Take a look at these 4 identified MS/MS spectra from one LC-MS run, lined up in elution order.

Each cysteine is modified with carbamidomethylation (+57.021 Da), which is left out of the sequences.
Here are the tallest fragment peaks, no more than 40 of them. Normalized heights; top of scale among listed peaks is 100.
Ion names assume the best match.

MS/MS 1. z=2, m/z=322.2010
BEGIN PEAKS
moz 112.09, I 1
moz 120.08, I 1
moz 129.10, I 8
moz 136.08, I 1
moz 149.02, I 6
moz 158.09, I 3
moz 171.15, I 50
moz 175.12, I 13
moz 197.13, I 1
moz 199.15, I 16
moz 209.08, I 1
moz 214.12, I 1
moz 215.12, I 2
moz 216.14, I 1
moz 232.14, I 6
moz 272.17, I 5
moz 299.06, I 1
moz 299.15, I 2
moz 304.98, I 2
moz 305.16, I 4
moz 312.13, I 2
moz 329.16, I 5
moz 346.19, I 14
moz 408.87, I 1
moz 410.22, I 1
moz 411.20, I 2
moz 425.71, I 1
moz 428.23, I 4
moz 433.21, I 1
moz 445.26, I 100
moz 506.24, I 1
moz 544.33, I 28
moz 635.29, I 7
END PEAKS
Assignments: 175.12 [y1], 232.14 [y2], 346.19 [y3], 445.26 [y4], 544.33 [y5], 199.15 [b2], 158.09 [y1-NH3], 215.12 [y2-NH3], 329.16 [y3-NH3], 428.23 [y4-NH3], 171.15 [a2], 214.12 [int VN], 112.09 [imm(R-NH3)]
Candidates:
  VVVNGR (confidence 99%)

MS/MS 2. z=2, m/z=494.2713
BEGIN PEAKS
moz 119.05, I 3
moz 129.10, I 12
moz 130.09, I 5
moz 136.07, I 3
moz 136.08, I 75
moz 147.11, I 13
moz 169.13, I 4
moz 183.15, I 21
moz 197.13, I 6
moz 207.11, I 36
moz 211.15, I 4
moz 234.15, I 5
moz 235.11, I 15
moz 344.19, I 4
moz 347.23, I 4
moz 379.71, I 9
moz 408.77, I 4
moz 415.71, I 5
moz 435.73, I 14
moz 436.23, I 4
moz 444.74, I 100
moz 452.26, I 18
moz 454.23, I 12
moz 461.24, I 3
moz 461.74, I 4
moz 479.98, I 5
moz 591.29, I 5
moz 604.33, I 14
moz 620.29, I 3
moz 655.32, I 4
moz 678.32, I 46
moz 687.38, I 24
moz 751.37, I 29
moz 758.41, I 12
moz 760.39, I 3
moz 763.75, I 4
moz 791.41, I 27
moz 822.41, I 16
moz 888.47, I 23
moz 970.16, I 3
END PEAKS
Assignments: 147.11 [y1], 234.15 [y2], 454.23 [y4], 591.29 [y5], 678.32 [y6], 791.41 [y7], 888.47 [y8], 444.74 [y8++], 197.13 [b2], 129.10 [y1-H2O], 130.09 [y1-NH3], 435.73 [y8-H2O++], 169.13 [a2], 183.15 [int PL-CO], 211.15 [int PL], 655.32 [int PLSHGY], 136.08 [imm(Y)]
Candidates:
  VPLSHGYSK (confidence 99%)

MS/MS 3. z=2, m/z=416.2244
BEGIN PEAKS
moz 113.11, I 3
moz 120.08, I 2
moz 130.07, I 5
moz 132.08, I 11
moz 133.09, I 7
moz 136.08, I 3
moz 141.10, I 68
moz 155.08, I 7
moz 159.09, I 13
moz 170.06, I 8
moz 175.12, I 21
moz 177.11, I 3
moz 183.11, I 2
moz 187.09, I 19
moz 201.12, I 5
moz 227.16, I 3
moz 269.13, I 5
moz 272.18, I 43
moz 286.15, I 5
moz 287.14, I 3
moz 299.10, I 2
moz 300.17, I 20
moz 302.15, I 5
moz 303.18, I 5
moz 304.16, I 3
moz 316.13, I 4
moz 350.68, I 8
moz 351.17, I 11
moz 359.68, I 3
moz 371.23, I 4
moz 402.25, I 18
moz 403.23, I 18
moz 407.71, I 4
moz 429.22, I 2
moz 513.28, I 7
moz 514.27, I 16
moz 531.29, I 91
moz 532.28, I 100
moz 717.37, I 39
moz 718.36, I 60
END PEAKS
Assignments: 175.12 [y1], 304.16 [y2], 403.23 [y3], 532.28 [y4], 718.36 [y5], 359.68 [y5++], 300.17 [b2], 429.22 [b3], 286.15 [y2-H2O], 287.14 [y2-NH3], 514.27 [y4-H2O], 350.68 [y5-H2O++], 351.17 [y5-NH3++], 272.18 [a2], 407.71 [precursor-NH3++], 316.13 [int WE], 159.09 [imm(W)]
Candidates:
  LWEVQ[Deamidated]R (confidence 98%)

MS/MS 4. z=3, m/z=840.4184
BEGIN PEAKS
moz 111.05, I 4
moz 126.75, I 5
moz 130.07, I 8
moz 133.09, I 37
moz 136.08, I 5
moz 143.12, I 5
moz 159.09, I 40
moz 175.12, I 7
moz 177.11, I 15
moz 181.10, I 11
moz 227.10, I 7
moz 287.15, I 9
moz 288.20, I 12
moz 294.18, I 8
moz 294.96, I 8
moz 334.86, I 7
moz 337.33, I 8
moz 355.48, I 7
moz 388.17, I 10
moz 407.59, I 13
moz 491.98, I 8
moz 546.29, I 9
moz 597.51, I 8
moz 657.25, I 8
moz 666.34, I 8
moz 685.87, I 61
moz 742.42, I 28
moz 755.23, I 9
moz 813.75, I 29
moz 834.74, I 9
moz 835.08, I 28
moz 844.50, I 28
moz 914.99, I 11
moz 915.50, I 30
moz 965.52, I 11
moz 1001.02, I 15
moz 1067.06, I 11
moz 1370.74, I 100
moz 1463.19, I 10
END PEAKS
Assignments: 175.12 [y1], 288.20 [y2], 546.29 [y4], 844.50 [y7], 1370.74 [y12], 685.87 [y12++], 742.42 [y13++], 914.99 [y16++], 965.52 [y17++], 1001.02 [y18++], 388.17 [b3], 834.74 [precursor-NH3+++], 227.10 [int PE], 159.09 [imm(W)]
Candidates:
  WSNMATM[Oxidation]PTLPETQAGIKEEIR (confidence 90%)

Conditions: In terms of species, the sample is from Homo sapiens. Cleaved with trypsin. Fragmented by HCD.